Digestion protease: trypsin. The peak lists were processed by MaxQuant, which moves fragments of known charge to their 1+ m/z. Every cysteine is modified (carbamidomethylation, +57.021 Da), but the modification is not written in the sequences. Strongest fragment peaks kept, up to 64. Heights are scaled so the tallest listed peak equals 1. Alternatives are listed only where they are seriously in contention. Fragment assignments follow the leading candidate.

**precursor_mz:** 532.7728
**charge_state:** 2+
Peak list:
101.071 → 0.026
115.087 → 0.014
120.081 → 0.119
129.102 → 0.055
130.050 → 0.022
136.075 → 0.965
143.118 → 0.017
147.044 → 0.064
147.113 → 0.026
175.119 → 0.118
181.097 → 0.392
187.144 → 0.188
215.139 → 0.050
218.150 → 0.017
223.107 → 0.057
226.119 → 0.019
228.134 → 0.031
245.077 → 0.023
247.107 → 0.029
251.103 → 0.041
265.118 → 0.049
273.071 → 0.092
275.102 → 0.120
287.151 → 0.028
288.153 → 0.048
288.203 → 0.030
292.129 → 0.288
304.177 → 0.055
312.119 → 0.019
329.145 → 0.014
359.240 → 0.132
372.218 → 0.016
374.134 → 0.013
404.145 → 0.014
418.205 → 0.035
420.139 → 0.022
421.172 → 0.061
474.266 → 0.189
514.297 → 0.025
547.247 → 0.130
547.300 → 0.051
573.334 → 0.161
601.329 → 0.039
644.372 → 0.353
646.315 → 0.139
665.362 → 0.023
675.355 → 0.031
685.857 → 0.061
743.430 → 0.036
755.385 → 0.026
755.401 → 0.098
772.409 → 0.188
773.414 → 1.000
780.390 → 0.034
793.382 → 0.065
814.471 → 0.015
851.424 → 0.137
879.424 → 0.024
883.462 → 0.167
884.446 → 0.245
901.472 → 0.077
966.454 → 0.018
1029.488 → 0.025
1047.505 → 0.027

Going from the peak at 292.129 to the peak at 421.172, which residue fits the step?
Taking the difference yields 129.043, in agreement with glutamate (E), residue mass 129.043.

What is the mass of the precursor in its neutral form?
Evaluating 2 × (m/z − 1.00728) gives 1063.531 Da.

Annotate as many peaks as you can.
175.12,y1 +R
288.20,y2 +L
359.24,y3 +A
474.27,y4 +D
573.33,y5 +V
644.37,y6 +A
773.41,y7 +E
901.47,y8 +Q
292.13,b2 +YQ
421.17,b3 +E
755.40,y7-H2O
883.46,y8-H2O
884.45,y8-NH3
275.10,b2-NH3
404.15,b3-NH3
329.15,internal QEA
101.07,Imm-Q
136.08,Imm-Y

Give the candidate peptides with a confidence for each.
YQEAVDALR
Estimated confidence: confident

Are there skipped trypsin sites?
No.